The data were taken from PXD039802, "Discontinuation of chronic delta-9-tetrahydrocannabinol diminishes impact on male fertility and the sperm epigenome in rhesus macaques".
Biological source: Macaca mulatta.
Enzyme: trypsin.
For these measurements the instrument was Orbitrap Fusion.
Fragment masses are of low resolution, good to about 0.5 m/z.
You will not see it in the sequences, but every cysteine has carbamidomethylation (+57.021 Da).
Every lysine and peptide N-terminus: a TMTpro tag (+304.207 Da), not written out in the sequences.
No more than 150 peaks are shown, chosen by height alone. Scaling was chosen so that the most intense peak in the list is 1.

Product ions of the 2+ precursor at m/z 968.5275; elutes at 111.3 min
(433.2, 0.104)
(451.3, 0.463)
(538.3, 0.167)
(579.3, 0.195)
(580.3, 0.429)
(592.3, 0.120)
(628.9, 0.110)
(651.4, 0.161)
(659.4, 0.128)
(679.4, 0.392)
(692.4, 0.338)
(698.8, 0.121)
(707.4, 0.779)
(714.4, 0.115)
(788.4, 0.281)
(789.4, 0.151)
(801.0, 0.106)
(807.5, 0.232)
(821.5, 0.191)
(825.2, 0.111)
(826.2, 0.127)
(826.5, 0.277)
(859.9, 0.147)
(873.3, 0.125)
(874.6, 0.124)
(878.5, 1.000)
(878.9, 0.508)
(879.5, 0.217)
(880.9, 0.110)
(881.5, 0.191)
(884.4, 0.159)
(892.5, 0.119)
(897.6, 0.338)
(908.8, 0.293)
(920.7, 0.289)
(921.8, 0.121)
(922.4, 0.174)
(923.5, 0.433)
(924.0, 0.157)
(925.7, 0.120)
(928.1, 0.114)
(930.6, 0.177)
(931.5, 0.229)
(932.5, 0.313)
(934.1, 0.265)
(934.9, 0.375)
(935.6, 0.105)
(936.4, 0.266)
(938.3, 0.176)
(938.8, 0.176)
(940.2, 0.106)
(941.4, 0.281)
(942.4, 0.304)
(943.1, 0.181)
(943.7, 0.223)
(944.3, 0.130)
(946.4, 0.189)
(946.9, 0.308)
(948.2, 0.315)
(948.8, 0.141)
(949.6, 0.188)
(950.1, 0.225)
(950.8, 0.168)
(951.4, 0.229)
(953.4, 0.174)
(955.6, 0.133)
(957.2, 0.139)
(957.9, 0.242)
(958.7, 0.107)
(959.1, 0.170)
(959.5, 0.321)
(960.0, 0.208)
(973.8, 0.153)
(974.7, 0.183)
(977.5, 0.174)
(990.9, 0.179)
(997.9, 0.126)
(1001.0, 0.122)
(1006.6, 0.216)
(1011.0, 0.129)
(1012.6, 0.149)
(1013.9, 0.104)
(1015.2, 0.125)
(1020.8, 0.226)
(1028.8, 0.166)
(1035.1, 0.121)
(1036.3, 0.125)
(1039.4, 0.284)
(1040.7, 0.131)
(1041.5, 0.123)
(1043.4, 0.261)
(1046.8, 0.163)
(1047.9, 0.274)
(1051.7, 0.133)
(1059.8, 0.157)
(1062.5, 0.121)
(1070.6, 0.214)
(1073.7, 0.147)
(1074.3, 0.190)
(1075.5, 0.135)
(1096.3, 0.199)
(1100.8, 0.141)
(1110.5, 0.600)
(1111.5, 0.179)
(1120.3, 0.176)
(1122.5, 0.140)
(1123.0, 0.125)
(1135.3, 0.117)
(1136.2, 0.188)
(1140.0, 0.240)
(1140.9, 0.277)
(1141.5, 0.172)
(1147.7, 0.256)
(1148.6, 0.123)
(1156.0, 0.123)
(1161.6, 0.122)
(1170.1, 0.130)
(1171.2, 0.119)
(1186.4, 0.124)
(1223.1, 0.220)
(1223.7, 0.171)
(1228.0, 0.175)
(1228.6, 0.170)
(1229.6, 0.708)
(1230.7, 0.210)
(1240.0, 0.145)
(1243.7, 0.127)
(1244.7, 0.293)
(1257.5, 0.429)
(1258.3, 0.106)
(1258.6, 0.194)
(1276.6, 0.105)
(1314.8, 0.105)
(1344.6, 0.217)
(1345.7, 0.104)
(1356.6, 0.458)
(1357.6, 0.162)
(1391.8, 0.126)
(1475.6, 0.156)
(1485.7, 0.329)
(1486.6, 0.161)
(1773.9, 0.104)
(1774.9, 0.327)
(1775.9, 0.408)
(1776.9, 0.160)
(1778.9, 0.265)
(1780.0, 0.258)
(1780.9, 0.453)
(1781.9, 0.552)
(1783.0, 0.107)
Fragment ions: 451.3 = y1; 580.3 = y2; 679.4 = y3; 826.5 = y4; 897.6 = y5; 1229.6 = y8; 1344.6 = y9; 1475.6 = y10; 592.3 = b3; 707.4 = b4; 821.5 = b5; 1039.4 = b7; 1110.5 = b8; 1257.5 = b9; 1356.6 = b10; 1485.7 = b11; 433.2 = a2 or y1-H2O; 959.5 = prec-H2O(2+); 1111.5 = b8 iso1; 1230.7 = y8 iso1; 1345.7 = y9 iso1; 1357.6 = b10 iso1; 1486.6 = b11 iso1
Possible sequences:
1. GVMDNFAAFVEK: 99%
Modified residues: only the fixed ones; Intensity explained: 23%; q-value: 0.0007; Measured neutral mass: 1935.040 Da; Order taken from the database: G1-V2, F6-A7